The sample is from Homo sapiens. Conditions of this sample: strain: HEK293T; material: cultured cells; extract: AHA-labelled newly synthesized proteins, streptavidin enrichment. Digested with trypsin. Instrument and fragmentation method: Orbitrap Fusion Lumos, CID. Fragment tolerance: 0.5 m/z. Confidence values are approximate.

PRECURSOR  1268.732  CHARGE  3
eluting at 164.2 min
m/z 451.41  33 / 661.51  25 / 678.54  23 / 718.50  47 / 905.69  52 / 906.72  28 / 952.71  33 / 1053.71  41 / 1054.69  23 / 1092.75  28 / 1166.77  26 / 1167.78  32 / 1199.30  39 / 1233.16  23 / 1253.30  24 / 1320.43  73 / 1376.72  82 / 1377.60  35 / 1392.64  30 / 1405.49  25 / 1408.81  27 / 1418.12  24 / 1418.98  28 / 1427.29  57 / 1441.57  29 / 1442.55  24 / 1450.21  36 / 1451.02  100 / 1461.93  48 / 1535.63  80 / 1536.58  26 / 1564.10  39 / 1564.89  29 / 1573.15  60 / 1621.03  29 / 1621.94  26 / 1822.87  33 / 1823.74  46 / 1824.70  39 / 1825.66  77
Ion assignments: 1376.72: b_19++ | 1535.63: y_22++ | 1427.29: b_20++ | 905.69: b_6+ | 718.50: y_4+ | 1053.71: y_7+ | 1564.10: y_23++ | 1450.21: y_20++ | 952.71: y_6+ | 451.41: y_1+ | 1441.57: y_20-H2O++ | 906.72: b_6+ isotope | 1408.81: y_10+ | 1166.77: y_8+ | 661.51: y_3+ | 1418.12: b_20-H2O++ | 678.54: b_3+ | 1054.69: y_7+ isotope
Matches:
- [+304.2071]-LFIGGLPNYLNDDQVK[+304.2071]ELLTSFGPLK[+304.2071] (0.99)
Calculated mass: 3803.1695 Da | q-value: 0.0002 | Neutral mass: 3803.174 Da | Stretches of unproven order: L1-I3, G5-L6, P7-K16, E17-L18, S21-F22, P24-L25